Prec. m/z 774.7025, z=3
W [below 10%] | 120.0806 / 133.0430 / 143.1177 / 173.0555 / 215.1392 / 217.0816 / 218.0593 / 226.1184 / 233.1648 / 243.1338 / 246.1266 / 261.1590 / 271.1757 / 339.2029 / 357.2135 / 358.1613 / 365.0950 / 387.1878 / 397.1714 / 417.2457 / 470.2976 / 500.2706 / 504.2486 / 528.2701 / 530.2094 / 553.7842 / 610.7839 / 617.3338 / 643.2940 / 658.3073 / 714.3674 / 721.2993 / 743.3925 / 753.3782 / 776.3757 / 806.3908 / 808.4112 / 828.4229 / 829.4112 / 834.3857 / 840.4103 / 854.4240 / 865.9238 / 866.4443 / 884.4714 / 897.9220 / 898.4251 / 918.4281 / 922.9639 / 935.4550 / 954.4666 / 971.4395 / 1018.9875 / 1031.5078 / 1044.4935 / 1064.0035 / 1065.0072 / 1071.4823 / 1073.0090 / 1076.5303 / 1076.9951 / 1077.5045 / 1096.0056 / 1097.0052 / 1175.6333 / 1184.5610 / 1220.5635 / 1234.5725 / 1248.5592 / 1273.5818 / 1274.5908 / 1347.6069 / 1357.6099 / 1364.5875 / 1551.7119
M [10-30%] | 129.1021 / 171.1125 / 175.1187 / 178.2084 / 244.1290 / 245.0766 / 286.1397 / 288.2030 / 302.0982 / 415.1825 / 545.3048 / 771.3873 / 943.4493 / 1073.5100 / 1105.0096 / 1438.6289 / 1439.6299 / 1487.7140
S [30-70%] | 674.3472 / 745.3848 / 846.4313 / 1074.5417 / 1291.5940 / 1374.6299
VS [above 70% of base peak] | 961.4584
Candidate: IGDELDKIM(ox)GC(cam)IDTAEQEIR, probability 99%
Calculated monoisotopic mass: 2321.0879 Da | Intensity explained: 82% | Backbone bonds with an ion: 19 of 19 | Observed mass: 2321.086 Da | Order not shown by the fragments: none
Peak identities: 133.0430: C(cam) immonium | 143.1177: a2 | 171.1125: b2 | 173.0555: int(GD) | 175.1187: y1 | 215.1392: int(EL-CO) | 217.0816: int(DT) | 218.0593: int(GC(cam)) | 243.1338: int(EL) | 244.1290: int(DK) | 245.0766: int(DE) | 271.1757: y2-NH3 | 286.1397: b3 | 288.2030: y2 | 302.0982: int(GDE) | 357.2135: int(LDK) | 358.1613: int(DEL) | 365.0950: int(M(ox)GC(cam)) | 387.1878: a4 | 397.1714: b4-H2O | 415.1825: b4 | 417.2457: y3 | 470.2976: int(LDKI) | 500.2706: a5 | 504.2486: int(DKIM(ox)) | 528.2701: b5 | 545.3048: y4 | 643.2940: b6 | 674.3472: y5 | 743.3925: a7 | 745.3848: y6 | 753.3782: b7-H2O | 771.3873: b7 | 808.4112: y14-CH4SO++ | 828.4229: y7-H2O | 829.4112: y7-NH3 | 840.4103: y14++ | 846.4313: y7 | 865.9238: y15-CH4SO++ | 884.4714: b8 | 897.9220: y15++ | 898.4251: y15++ M+1 | 943.4493: y8-H2O | 954.4666: y16++ | 961.4584: y8 | 1018.9875: y17++ | 1031.5078: b9 | 1073.0090: y19-CH4SO++ | 1073.5100: y19-CH4SO++ M+1 | 1074.5417: y9 | 1096.0056: y19-H2O++ | 1105.0096: y19++ | 1184.5610: b11-CH4SO | 1220.5635: a11 | 1234.5725: y10 | 1248.5592: b11 | 1273.5818: y11-H2O | 1274.5908: y11-H2O M+1 | 1291.5940: y11 | 1374.6299: y12-CH4SO | 1438.6289: y12 | 1439.6299: y12 M+1 | 1487.7140: y13-CH4SO | 1551.7119: y13

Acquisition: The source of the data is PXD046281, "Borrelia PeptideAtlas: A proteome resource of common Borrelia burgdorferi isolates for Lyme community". Sample: Borreliella burgdorferi.